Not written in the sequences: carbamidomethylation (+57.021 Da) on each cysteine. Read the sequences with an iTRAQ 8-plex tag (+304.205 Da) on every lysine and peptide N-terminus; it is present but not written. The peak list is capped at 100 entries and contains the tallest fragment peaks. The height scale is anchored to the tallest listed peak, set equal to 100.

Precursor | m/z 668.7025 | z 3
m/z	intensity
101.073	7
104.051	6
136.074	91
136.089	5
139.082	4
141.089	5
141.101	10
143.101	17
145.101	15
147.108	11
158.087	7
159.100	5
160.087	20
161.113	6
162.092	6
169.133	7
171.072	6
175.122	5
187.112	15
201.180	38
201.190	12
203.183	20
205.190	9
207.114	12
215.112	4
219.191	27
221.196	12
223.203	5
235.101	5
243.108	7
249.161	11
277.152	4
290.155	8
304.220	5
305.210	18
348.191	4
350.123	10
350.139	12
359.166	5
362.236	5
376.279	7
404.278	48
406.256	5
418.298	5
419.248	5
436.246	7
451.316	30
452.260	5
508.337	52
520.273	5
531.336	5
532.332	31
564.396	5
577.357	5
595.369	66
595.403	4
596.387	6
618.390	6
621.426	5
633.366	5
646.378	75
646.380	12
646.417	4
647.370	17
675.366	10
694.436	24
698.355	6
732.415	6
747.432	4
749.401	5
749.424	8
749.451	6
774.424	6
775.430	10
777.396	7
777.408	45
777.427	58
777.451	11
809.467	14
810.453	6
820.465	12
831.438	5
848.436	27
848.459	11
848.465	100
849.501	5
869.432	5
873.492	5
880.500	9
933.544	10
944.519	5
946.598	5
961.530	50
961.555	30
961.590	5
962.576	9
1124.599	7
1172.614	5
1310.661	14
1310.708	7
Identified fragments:
- M immonium, 104.051
- Y immonium, 136.074
- intact tag, 305.210
- internal ALY, 348.191
- a1, 376.279
- b1, 404.278
- y1, 451.316
- y2, 508.337
- b2, 532.332
- y3-H2O, 577.357
- y3, 595.369
- a3, 618.390
- b3, 646.380
- y4, 694.436
- a4, 749.424
- b4, 777.427
- y5, 809.467
- a5, 820.465
- b5-NH3, 831.438
- b5, 848.459
- y6, 880.500
- b6-NH3, 944.519
- b7, 1124.599
- b9, 1310.661
Candidate peptides:
  VQNMALYADVSGK (99%)
Mods: only the fixed ones; Calculated monoisotopic mass: 2003.0971 Da; Share of listed intensity explained: 38%; Bonds covered: 11 of 12; Protein match: Translocon-associated protein subunit delta (Ssr4, Q62186); Location: 60-72; Species: Mus musculus

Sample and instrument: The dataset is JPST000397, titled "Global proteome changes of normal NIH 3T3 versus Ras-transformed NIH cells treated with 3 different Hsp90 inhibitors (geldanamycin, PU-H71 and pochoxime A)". The sample originates from Mus musculus. An isogenic pair of normal and Ras-transformed NIH-3T3 mouse fibroblasts was used to test how three chemically different Hsp90 inhibitors (geldanamycin, PU-H71, pochoxime A) change the proteome, and whether transformed cells are more sensitive. Cells were treated at IC25 doses or with DMSO for 24 h, and the eight conditions were multiplexed with iTRAQ 8-plex in three biological experiments, each fractionated before LC-MS/MS. The protease used was trypsin. Spectra from TripleTOF 5600.